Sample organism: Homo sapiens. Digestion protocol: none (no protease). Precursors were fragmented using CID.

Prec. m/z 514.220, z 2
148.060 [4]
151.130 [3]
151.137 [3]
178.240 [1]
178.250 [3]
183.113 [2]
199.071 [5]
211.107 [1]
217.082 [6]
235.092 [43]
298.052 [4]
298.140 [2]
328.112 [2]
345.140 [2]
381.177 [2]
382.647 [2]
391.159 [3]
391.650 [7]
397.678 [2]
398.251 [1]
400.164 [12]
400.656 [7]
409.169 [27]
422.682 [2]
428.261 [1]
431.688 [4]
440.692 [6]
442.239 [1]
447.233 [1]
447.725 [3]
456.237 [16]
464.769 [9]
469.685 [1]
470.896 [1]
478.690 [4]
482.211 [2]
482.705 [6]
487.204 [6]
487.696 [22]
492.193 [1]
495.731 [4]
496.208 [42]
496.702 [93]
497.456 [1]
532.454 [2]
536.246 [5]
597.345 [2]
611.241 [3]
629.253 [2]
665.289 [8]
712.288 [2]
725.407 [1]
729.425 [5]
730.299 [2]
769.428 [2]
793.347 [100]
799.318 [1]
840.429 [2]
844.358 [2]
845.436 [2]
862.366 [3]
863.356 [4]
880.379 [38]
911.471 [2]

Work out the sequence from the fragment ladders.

A precursor at m/z 514.220 with charge 2+ means a neutral mass of 1026.425 Da.

y ions: C-terminus first, starting mass water plus a proton (19.018):
y1 148.060: +129.042 = E
y2 235.092: +87.032 = S
y4 492.193: +257.101 = possibly A + W, or E + Q
y5 629.253: +137.060 = H
y6 730.299: +101.046 = T
Delta mass, final y ion to intact peptide (MH+): 297.13 = a gap (residues unknown)

b ladder, read from the N-terminal end, beginning with a proton (1.007):
b(n) 211.107: +210.100 = a gap (residues unknown)
b(n) 298.140: +87.033 = S
b(n) 536.246: +238.106 = possibly H + T
b(n) 665.289: +129.043 = E
b(n) 793.347: +128.058 = Q
b(n) 880.379: +87.032 = S
From the last b ion to the whole peptide (MH+ - H2O): 129.04 = E

Putting the steps together: [210.100 Da]STHEQSE. This is not a full sequence.

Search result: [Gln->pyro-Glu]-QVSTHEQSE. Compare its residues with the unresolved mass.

210.100 = [Gln->pyro-Glu]-QV (calculated 210.100)
Peptide mass: 1026.425 Da (calculated).

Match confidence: 99%
Peak assignments: b7 = 793.347 | y2 = 235.092 | b8 = 880.379 | y7++ = 409.169 | y7-H2O++ = 400.164 | b6 = 665.289 | y7-NH3++ = 400.656 | b8++ = 440.692 | y2-H2O = 217.082 | b5 = 536.246 | y1 = 148.060 | b8-H2O++ = 431.688 | b8-NH3 = 863.356 | b8-H2O = 862.366 | y5-H2O = 611.241 | b4-H2O = 381.177 | y3-H2O = 345.140 | y6 = 730.299 | b3 = 298.140 | y5 = 629.253 | y6-H2O = 712.288 | a2 = 183.113 | y4 = 492.193 | b2 = 211.107 | y7-H2O = 799.318